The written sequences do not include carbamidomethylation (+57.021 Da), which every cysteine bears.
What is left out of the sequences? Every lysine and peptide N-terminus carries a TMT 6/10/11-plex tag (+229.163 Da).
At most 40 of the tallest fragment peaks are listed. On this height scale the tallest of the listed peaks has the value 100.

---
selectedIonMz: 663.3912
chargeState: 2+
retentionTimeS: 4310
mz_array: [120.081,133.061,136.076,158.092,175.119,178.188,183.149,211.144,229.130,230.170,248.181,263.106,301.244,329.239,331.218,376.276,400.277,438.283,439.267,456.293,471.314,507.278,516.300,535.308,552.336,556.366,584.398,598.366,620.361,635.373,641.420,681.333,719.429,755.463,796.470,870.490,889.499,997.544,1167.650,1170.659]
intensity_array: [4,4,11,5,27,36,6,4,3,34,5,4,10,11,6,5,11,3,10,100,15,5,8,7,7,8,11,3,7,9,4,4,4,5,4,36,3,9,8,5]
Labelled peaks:
  158.092 y1-NH3
  175.119 y1
  183.149 internal PL-CO
  211.144 internal PL
  229.130 y2-NH3
  230.170 whole tag
  301.244 a1
  329.239 b1
  400.277 b2
  438.283 y4-H2O
  439.267 y4-NH3
  456.293 y4
  471.314 b3
  584.398 b4
  641.420 b5
  755.463 b6
  870.490 b7
  997.544 y10
Call: VAALGNDPLAR
Assignment confidence: firm
Calculated monoisotopic mass: 1324.7666 Da
Cleavages seen: 8 of 10
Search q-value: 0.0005

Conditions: The sample was sourced from Homo sapiens. The sample was digested using trypsin. Acquired on Q Exactive with HCD.